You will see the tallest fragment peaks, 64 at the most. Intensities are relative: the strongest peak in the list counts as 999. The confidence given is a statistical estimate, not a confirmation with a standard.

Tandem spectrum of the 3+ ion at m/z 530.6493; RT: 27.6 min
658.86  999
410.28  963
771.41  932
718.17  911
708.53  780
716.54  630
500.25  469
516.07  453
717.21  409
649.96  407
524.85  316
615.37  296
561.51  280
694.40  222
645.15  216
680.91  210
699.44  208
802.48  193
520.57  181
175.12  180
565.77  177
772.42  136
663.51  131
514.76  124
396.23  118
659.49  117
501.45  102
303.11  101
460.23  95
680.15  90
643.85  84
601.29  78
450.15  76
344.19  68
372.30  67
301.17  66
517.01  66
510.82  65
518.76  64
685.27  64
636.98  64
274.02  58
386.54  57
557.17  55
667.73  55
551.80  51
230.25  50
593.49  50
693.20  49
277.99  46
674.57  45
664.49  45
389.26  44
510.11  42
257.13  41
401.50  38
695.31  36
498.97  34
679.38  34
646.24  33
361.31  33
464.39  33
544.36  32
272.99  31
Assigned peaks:
- 175.12: y1 +R
- 361.31: y3 +SV
- 460.23: y4 +V
- 561.51: y5 +T
- 674.57: y6 +L
- 771.41: y7 +P
- 464.39: y8^2+ +R
- 301.17: b1 +[+229.1629]-A
- 372.30: b2 +A
- 500.25: b3 +Q
- 663.51: b4 +Y
- 410.28: b5^2+ +R
- 565.77: b8^2+ +PLT
- 615.37: b9^2+ +V
- 658.86: b10^2+ +S
- 708.53: b11^2+ +V
- 257.13: y2-17
- 544.36: y5-17
- 802.48: b5-17
- 649.96: b10-18^2+
- 699.44: b11-18^2+
- 524.85: precursor-18^3+
- 664.49: b4 isotope
- 772.42: y7 isotope
Sequence: [+229.1629]-AAQYRPLTVSVR (prob. 0.99)
Modifications: a TMT 6/10/11-plex tag on the N-terminus; Elemental formula: C68[13C]4H121N20[15N]O19; Precursor error: +0.5 ppm; Cleavages seen: 11 of 11; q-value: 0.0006; From protein: Protein 4.2 (Epb42, P49222)

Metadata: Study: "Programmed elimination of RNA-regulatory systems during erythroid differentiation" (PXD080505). The study's record names Homo sapiens and Mus musculus. Recorded for this sample: material: sorted blood reticulocytes; method: TMT multiplexed, SPS-MS3 with FAIMS; fraction: BPRP fraction 08. The proteins were cleaved with trypsin. The peptide ions were fragmented by CID. Fragment m/z values are accurate only to about 0.5.